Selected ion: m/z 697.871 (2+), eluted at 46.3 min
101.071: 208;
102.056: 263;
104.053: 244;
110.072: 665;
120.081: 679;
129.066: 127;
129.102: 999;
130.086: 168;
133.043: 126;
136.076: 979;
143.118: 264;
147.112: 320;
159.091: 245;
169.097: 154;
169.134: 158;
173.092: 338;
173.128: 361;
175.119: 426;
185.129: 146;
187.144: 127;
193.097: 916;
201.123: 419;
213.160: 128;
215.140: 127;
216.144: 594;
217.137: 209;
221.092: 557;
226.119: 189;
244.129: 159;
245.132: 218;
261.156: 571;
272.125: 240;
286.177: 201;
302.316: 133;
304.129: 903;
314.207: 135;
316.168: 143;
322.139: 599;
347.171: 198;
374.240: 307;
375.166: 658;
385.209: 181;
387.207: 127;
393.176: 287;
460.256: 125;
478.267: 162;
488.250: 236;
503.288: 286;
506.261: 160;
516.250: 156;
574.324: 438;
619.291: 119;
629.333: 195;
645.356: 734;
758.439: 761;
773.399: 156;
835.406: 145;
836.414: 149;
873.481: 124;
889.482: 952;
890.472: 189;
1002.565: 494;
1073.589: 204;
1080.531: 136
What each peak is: {"immonium E": 102.056, "immonium M": 104.053, "y1-H2O": 129.102, "y1-NH3": 130.086, "immonium Y": 136.076, "y1": 147.112, "internal TA": 173.092, "internal AL": 185.129, "a2": 193.097, "internal LM-CO": 217.137, "b2": 221.092, "y2-NH3": 244.129, "internal LM": 245.132, "y2": 261.156, "internal AAE": 272.125, "internal TAL": 286.177, "b3-H2O": 304.129, "internal ALM": 316.168, "b3": 322.139, "y3": 374.240, "b4-H2O": 375.166, "internal IAAE": 385.209, "internal MIAA": 387.207, "b4": 393.176, "a5": 478.267, "b5-H2O": 488.250, "y4": 503.288, "b5": 506.261, "y5": 574.324, "b6-H2O": 619.291, "y6": 645.356, "y7": 758.439, "y8": 889.482, "y9": 1002.565}
Leading candidate: GYTALMIAAELNK, probability 0.99
Formula: C62H103N15O19S | Intensity explained: 67% | Bonds covered: 11 of 12 | Residues whose order the peaks leave open: G1-Y2

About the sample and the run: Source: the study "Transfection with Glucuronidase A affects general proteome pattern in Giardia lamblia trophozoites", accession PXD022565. organism=Giardia duodenalis assemblage B. The study tests how stable transfection with a plasmid expressing a foreign gene (E. coli glucuronidase A, GusA, with a puromycin resistance marker) changes the whole proteome of Giardia lamblia WBC6 trophozoites. Untransfected and GusA-transfected trophozoites were compared by label-free shotgun proteomics with three biological replicates each and three repeat injections. Digestion: trypsin. Recorded with HCD fragmentation (instrument: Q Exactive HF).